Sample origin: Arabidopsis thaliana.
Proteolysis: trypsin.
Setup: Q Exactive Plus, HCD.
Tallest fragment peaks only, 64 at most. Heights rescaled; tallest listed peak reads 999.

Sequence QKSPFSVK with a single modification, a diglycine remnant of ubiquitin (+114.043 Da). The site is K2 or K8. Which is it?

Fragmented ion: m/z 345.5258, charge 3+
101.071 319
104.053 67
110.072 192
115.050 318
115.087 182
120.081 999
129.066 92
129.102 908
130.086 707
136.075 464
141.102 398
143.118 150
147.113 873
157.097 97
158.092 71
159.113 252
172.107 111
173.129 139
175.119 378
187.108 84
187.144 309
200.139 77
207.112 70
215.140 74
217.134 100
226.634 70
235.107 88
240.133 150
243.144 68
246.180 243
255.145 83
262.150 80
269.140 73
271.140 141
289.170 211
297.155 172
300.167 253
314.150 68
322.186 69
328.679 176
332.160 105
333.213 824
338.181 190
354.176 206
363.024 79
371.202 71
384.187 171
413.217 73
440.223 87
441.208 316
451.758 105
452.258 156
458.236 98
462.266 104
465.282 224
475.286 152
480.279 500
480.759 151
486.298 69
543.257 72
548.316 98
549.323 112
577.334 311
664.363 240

The residue carrying it is K2: QK[GG]SPFSVK. Modification at K2 explains y1 at 147.113, y3 at 333.213 and y4 at 480.279; modification at K8 does not.

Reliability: 0.99
Peak identities: {"a1": 101.071, "imm(F)": 120.081, "y1-H2O": 129.102, "y1-NH3": 130.086, "y1": 147.113, "SV-CO internal": 159.113, "SV internal": 187.108, "FS-CO internal": 207.112, "FS internal": 235.107, "y2": 246.180, "b4-H2O^2+": 269.140, "y5^2+": 289.170, "SPF-H2O internal": 314.150, "SPF internal": 332.160, "y3": 333.213, "b2-NH3": 354.176, "b2": 371.202, "b3-H2O": 440.223, "b3-NH3": 441.208, "b3": 458.236, "y4-H2O": 462.266, "y4": 480.279, "y5": 577.334, "y6": 664.363}